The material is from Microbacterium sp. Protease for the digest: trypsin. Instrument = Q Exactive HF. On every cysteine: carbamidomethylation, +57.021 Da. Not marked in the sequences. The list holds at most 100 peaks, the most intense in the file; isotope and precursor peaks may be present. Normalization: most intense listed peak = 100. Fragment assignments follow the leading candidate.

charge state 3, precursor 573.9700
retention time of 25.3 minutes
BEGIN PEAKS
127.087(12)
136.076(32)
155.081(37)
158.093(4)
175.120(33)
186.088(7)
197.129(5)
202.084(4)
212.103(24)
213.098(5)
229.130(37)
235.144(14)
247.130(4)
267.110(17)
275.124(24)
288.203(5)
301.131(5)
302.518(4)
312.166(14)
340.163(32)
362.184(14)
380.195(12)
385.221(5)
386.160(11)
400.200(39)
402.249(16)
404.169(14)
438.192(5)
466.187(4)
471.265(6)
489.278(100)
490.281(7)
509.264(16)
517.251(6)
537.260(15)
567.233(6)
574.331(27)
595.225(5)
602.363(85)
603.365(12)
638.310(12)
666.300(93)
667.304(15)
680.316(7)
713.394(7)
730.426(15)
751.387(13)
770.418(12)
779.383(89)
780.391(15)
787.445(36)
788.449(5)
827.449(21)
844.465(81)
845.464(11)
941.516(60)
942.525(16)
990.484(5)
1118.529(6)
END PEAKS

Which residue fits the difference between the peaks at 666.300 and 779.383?
The distance between the peaks is 113.083, which fits the residue mass of leucine or isoleucine (L/I), 113.084.

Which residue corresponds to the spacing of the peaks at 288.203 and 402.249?
It works out to 114.046, which fits asparagine (N) (residue mass 114.043).

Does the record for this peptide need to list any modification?
No modification to report.

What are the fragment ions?
175.120  y1 +R
288.203  y2 +L
402.249  y3 +N
489.278  y4 +S
602.363  y5 +L
730.426  y6 +Q
787.445  y7 +G
844.465  y8 +G
941.516  y9 +P
471.265  y9²⁺
400.200  b3 +VYH
537.260  b4 +H
666.300  b5 +E
779.383  b6 +I
990.484  b9 +PGG
1118.529  b10 +Q
158.093  y1-NH3
385.221  y3-NH3
713.394  y6-NH3
770.418  y7-NH3
827.449  y8-NH3
235.144  a2
509.264  a4
638.310  a5
751.387  a6
127.087  int(PG-CO)
155.081  int(PG)
186.088  int(GQ)
202.084  int(SN)
212.103  int(PGG)
247.130  int(HH-CO)
267.110  int(HE)
275.124  int(HH)
301.131  int(YH)
340.163  int(PGGQ)
362.184  int(HEI-H2O)
380.195  int(HEI)
386.160  int(HHE-H2O)
404.169  int(HHE)
438.192  int(YHH)
517.251  int(HHEI)
567.233  int(YHHE)
136.076  immonium Y
490.281  y4 iso1
603.365  y5 iso1
667.304  b5 iso1
780.391  b6 iso1
788.449  y7 iso1
845.464  y8 iso1
942.525  y9 iso1

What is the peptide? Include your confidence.
VYHHEIPGGQLSNLR
Est. probability: 99%

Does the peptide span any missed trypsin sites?
No, none.

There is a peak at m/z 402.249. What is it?
For m/z 402.249, the assignment is y3: the last 3 residues (NLR), charge 1+.